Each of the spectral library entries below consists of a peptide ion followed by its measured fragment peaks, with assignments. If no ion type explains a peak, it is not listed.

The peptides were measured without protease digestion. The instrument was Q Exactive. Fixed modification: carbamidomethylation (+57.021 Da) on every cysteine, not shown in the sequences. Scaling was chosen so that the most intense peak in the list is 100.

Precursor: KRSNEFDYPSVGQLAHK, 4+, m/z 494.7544
147.113 = 18 (y1)
167.082 = 18 (PS-H2O internal)
185.092 = 22 (PS internal)
209.103 = 29 (AH internal)
263.103 = 7 (FD internal)
266.162 = 28 (y2-H2O)
284.172 = 40 (y2)
299.171 = 8 (GQL internal)
322.187 = 9 (LAH internal)
327.190 = 17 (y6^2+)
355.209 = 45 (y3)
430.699 = 17 (b7-NH3^2+)
439.212 = 52 (b7^2+)
468.294 = 70 (y4)
468.767 = 28 (y9^2+)
486.279 = 6 (b4)
511.738 = 18 (b8-H2O^2+)
520.744 = 72 (b8^2+)
550.301 = 13 (y10^2+)
579.327 = 7 (y5-NH3)
598.291 = 8 (b5-NH3)
603.781 = 22 (b10-H2O^2+)
612.786 = 37 (b10^2+)
615.320 = 8 (b5)
653.374 = 100 (y6)
752.441 = 15 (y7)
839.471 = 14 (y8)
860.390 = 26 (b7-NH3)
877.419 = 59 (b7)
936.534 = 7 (y9)
1012.484 = 14 (a8)
1040.485 = 38 (b8)
Est. probability: 99%

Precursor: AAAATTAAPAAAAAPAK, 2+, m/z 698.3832
141.102 = 3 (AP-CO internal)
143.082 = 27 (b2)
147.113 = 4 (y1)
169.097 = 19 (AP internal)
173.092 = 5 (AT internal)
214.119 = 44 (b3)
226.118 = 16 (AAT-H2O internal)
240.135 = 19 (AAP internal)
244.129 = 12 (AAT internal)
257.161 = 5 (a4)
285.156 = 18 (b4)
311.172 = 17 (AAPA internal)
315.167 = 10 (AAAT internal)
315.203 = 39 (y3)
345.176 = 3 (AATT internal)
368.194 = 14 (b5-H2O)
382.208 = 23 (PAAAA internal)
386.203 = 6 (b5)
386.240 = 18 (y4)
453.246 = 30 (PAAAAA internal)
457.276 = 11 (y5)
469.241 = 12 (b6-H2O)
487.252 = 6 (b6)
528.315 = 5 (y6)
540.278 = 17 (b7-H2O)
599.351 = 7 (y7)
767.441 = 100 (y9)
838.478 = 50 (y10)
909.513 = 36 (y11)
1010.563 = 34 (y12)
1111.615 = 37 (y13)
Est. probability: 99%

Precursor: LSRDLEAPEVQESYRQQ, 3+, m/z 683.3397
147.077 = 7 (y1)
173.129 = 13 (a2)
199.108 = 11 (PE-CO internal)
200.139 = 4 (VQ-CO internal)
201.123 = 8 (b2)
227.102 = 35 (PE internal)
228.134 = 9 (VQ internal)
257.125 = 9 (y2-H2O)
326.171 = 9 (PEV internal)
414.210 = 11 (y3-NH3)
431.236 = 16 (y3)
441.738 = 7 (b8^2+)
454.230 = 8 (PEVQ internal)
460.715 = 10 (y7-H2O^2+)
472.251 = 9 (b4)
506.259 = 7 (b9^2+)
585.338 = 6 (b5)
594.300 = 25 (y4)
632.303 = 6 (y10^2+)
664.305 = 12 (y5-NH3)
681.332 = 67 (y5)
686.383 = 6 (a6)
714.379 = 46 (b6)
757.421 = 16 (a7)
785.416 = 91 (b7)
792.361 = 7 (y6-H2O)
810.375 = 73 (y6)
920.424 = 9 (y7-H2O)
921.408 = 22 (y7-NH3)
938.432 = 65 (y7)
951.473 = 3 (b16^2+)
983.517 = 24 (a9)
1011.511 = 100 (b9)
1037.498 = 22 (y8)
1082.582 = 8 (a10)
1110.580 = 19 (b10)
1166.541 = 3 (y9)
Est. probability: 99%

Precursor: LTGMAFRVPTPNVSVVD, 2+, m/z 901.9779
159.113 = 4 (VS-CO internal)
171.149 = 16 (VV-CO internal)
184.108 = 5 (PN-CO internal)
187.108 = 8 (VS internal)
187.144 = 13 (a2)
199.144 = 8 (VV internal)
212.103 = 56 (PN internal)
215.139 = 17 (b2)
233.113 = 28 (y2)
254.150 = 23 (b3-H2O)
268.166 = 6 (VSV-H2O internal)
272.161 = 5 (b3)
286.177 = 5 (VSV internal)
290.116 = 6 (TGM internal)
311.171 = 42 (PNV internal)
332.182 = 4 (y3)
361.155 = 6 (TGMA internal)
398.204 = 7 (PNVS internal)
474.239 = 7 (b5)
509.273 = 14 (PTPNV internal)
634.334 = 5 (b12-H2O^2+)
643.340 = 15 (b12^2+)
692.873 = 7 (b13^2+)
727.384 = 18 (b14-H2O^2+)
729.378 = 7 (y7)
777.410 = 55 (b7)
848.483 = 24 (a8)
876.476 = 67 (b8)
973.530 = 6 (b9)
1046.585 = 30 (a10)
1056.565 = 18 (b10-H2O)
1074.577 = 100 (b10)
1285.675 = 37 (b12)
1329.716 = 8 (y12)
1356.740 = 22 (a13)
1384.746 = 14 (b13)
1400.757 = 8 (y13)
1453.760 = 18 (b14-H2O)
1471.769 = 20 (b14)
Est. probability: 99%

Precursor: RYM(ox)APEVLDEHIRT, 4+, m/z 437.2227
199.108 = 43 (PE-CO internal)
201.124 = 28 (EV-CO internal)
225.102 = 16 (b3-H2O^2+)
227.103 = 69 (PE internal)
229.118 = 12 (EV internal)
234.107 = 90 (b3^2+)
263.659 = 14 (y4^2+)
276.167 = 31 (y2)
292.177 = 19 (a2)
319.172 = 17 (y5-H2O^2+)
320.172 = 78 (b2)
326.172 = 24 (PEV internal)
328.180 = 12 (y5^2+)
385.693 = 13 (y6^2+)
389.251 = 41 (y3)
403.210 = 28 (b3-CH4SO)
442.237 = 22 (y7^2+)
467.207 = 100 (b3)
474.248 = 18 (b4-CH4SO)
491.769 = 20 (y8^2+)
510.250 = 89 (a4)
526.311 = 47 (y4)
538.245 = 59 (b4)
547.285 = 19 (y9-H2O^2+)
604.817 = 11 (y10^2+)
655.354 = 59 (y5)
683.325 = 8 (PEVLDE internal)
764.339 = 13 (b6)
770.380 = 73 (y6)
883.465 = 63 (y7)
982.532 = 39 (y8)
1093.564 = 10 (y9-H2O)
1111.577 = 15 (y9)
Est. probability: 99%

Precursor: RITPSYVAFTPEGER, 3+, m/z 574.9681
175.119 = 11 (y1)
187.072 = 2 (EG internal)
191.118 = 5 (AF-CO internal)
199.108 = 2 (TP internal)
219.113 = 2 (AF internal)
221.128 = 2 (FT-CO internal)
227.103 = 4 (PE internal)
249.123 = 5 (FT internal)
294.143 = 19 (y5^2+)
320.161 = 2 (AFT internal)
335.662 = 2 (y6-H2O^2+)
344.157 = 2 (y3-NH3)
361.184 = 20 (y3)
371.240 = 5 (b3)
409.197 = 1 (y7-H2O^2+)
409.232 = 8 (b7^2+)
413.167 = 2 (PEGE internal)
444.750 = 1 (b8^2+)
490.227 = 10 (y4)
537.315 = 15 (b5-H2O)
555.326 = 26 (b5)
569.267 = 2 (y5-H2O)
570.252 = 7 (y5-NH3)
587.279 = 80 (y5)
688.326 = 27 (y6)
690.394 = 28 (a6)
718.389 = 100 (b6)
789.463 = 18 (a7)
817.383 = 7 (y7-H2O)
817.456 = 33 (b7)
835.395 = 32 (y7)
860.499 = 15 (a8)
888.419 = 9 (y8-H2O)
888.495 = 36 (b8)
906.433 = 38 (y8)
1005.503 = 6 (y9)
1007.569 = 6 (a9)
1035.562 = 5 (b9)
Est. probability: 99%